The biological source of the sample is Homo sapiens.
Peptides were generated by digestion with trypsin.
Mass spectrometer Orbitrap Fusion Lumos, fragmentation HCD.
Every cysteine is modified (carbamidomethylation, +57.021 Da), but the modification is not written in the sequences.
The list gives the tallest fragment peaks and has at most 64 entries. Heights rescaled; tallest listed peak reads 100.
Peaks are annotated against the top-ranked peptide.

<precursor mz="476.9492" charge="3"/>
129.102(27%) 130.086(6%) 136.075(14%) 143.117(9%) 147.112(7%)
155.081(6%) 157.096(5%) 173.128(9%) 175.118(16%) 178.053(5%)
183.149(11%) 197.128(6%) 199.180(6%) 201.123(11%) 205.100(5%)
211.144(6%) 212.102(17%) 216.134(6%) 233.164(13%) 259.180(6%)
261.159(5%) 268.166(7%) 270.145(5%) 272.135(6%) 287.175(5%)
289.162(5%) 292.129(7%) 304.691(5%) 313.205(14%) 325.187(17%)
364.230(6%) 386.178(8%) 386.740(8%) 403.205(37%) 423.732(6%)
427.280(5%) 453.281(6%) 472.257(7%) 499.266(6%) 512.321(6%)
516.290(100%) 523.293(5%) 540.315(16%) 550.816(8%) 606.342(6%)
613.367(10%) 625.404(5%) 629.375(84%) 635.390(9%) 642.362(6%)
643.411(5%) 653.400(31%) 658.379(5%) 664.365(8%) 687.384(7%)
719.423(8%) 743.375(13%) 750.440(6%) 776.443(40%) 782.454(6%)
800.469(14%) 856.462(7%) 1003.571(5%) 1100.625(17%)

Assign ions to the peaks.
- 175.118: y1 +R
- 289.162: y2 +N
- 403.205: y3 +N
- 516.290: y4 +L
- 629.375: y5 +I
- 776.443: y6 +F
- 1003.571: y8 +NI
- 1100.625: y9 +P
- 550.816: y9²⁺
- 658.379: y11²⁺ +SK
- 201.123: b2 +LS
- 540.315: b5 +KPN
- 653.400: b6 +I
- 800.469: b7 +F
- 272.135: y2-NH3
- 386.178: y3-NH3
- 499.266: y4-NH3
- 523.293: b5-NH3
- 635.390: b6-H2O
- 782.454: b7-H2O
- 173.128: a2
- 512.321: a5
- 625.404: a6
- 212.102: int(PN)
- 216.134: int(SK)
- 233.164: int(IF-CO)
- 261.159: int(IF)
- 325.187: int(PNI)
- 453.281: int(KPNI)
- 472.257: int(PNIF)

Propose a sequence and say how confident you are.
1. LSKPNIFILNNR: secure

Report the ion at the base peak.
That peak, m/z 516.290, is y4: the last 4 residues (LNNR), charge 1+.